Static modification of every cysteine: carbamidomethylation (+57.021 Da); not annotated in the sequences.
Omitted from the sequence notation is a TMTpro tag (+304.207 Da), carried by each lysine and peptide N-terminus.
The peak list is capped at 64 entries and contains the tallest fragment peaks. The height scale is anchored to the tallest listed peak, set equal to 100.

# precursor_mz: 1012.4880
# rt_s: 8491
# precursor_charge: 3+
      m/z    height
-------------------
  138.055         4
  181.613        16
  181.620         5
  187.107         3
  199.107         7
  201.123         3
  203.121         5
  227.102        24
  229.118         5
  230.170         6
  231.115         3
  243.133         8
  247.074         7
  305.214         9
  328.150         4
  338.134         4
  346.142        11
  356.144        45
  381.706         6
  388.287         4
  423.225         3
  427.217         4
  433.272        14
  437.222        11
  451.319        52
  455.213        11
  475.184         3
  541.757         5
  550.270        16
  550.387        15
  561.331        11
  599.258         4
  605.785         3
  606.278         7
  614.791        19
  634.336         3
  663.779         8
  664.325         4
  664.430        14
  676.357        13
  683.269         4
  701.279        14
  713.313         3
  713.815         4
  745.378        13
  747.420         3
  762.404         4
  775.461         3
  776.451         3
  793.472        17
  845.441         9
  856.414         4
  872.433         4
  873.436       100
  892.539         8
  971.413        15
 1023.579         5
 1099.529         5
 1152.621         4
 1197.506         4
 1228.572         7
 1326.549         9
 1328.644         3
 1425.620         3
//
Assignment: QQDS[Phospho]QPEEVMDVLEMVENVK
Est. probability: 99%
Other candidates: none
Monoisotopic mass: 3034.4526 Da; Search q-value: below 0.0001; Protein: Pinin (PNN, Q9H307); Protein's organism: Homo sapiens; Precursor neutral mass: 3034.442 Da
Annotation: 451.319 is y1, 550.387 is y2, 664.430 is y3, 793.472 is y4, 892.539 is y5, 1023.579 is y6, 1152.621 is y7, 433.272 is b1, 561.331 is b2, 676.357 is b3, 971.413 is b5, 1197.506 is b7, 1326.549 is b8, 1425.620 is b9, 775.461 is y4-H2O, 776.451 is y4-NH3, 745.378 is b4-H3PO4, 873.436 is b5-H3PO4, 1099.529 is b7-H3PO4, 1228.572 is b8-H3PO4, 199.107 is internal PE-CO, 201.123 is internal EV-CO, 203.121 is internal VM-CO, 227.102 is internal PE, 229.118 is internal EV, 231.115 is internal VM, 243.133 is internal LE, 247.074 is internal MD, 338.134 is internal PEE-H2O, 346.142 is internal VMD, 356.144 is internal PEE, 455.213 is internal PEEV, 475.184 is internal EVMD, 701.279 is internal PEEVMD, 305.214 is whole tag

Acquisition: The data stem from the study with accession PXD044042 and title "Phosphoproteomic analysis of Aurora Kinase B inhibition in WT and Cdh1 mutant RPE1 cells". Sample: Homo sapiens. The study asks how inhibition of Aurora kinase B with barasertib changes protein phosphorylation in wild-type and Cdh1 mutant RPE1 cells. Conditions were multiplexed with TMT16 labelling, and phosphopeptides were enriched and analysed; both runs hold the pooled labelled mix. Sample details: strain: RPE1; material: cells; tmt mix: wild type and Cdh1 mutant, barasertib and untreated. Digest: trypsin. Note that the data were acquired on Orbitrap Eclipse with HCD fragmentation.